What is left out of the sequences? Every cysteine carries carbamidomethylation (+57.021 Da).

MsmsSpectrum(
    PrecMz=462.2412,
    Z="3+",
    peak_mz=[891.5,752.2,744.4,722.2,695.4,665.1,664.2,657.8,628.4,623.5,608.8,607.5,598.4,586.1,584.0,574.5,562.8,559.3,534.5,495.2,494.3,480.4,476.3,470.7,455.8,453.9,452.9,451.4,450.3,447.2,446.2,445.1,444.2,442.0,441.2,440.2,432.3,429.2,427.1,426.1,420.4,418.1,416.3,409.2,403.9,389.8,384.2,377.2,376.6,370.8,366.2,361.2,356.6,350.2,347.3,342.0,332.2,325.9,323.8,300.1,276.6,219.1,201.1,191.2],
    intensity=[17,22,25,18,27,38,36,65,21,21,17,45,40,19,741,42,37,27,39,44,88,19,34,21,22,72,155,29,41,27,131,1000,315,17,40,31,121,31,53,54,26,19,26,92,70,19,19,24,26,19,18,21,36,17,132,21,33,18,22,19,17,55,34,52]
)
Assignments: {"y4": 494.3, "y5 +L": 607.5, "y10²⁺": 584.0, "b2 +AF": 219.1, "b5 +FHA": 574.5, "y4-H2O": 476.3, "a2": 191.2}
Candidate sequences:
1) AFFHAFGLSM[+15.9949]IK: very high, 99%
Calculated monoisotopic mass: 1383.7009 Da
Explained intensity: 24%
Protein: Peroxidase (KP509_04G091700, A0A8T2UZH0)
Protein's organism: Ceratopteris richardii
Neutral mass: 1383.702 Da

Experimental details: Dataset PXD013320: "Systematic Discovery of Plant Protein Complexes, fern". The sample was sourced from Ceratopteris richardii. Sample details: run type: fraction series; material: frond extract; extract: native extract, size exclusion chromatography. The enzyme used for digestion was trypsin. For these measurements the instrument was Orbitrap Fusion. Fragments were measured at unit resolution, so match them within 0.5 m/z.